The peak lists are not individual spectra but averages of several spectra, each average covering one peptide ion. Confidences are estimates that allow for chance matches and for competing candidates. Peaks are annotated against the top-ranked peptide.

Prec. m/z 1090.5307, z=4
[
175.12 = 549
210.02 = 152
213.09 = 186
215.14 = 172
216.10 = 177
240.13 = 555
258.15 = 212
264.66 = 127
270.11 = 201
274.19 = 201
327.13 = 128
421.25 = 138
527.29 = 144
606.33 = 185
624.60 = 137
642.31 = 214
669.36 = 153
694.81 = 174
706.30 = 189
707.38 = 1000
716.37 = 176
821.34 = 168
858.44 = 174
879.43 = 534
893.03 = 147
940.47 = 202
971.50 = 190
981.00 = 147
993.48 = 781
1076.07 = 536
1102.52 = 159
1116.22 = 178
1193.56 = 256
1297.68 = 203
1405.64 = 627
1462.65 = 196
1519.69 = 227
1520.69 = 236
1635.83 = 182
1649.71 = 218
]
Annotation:
175.12: y1
213.09: internal PD
240.13: b3-H2O
258.15: b3
270.11: internal GPD
274.19: y2
327.13: internal GGPD
421.25: y3
527.29: internal PGTVAT
606.33: y5
694.81: y13-NH3++
707.38: y6
879.43: y8
993.48: y9
1076.07: b21-H2O++
1193.56: y11
1405.64: y13
1462.65: y14
1519.69: y15
1520.69: y15 isotope
Sequence: GTVIN[Deamidated]DKGWQVVKPGTVATDTVVN[Deamidated]TGAEGGPDAENGDTGQFVR (medium, 75%); GTVINDKGWQVVKPGTVATDTVVN[Deamidated]TGAEGGPDAEN[Deamidated]GDTGQFVR (very low, 15%)
Localization is not certain.
Protein's organism: Escherichia coli

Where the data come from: Species: Escherichia coli. The method of fragmentation was HCD.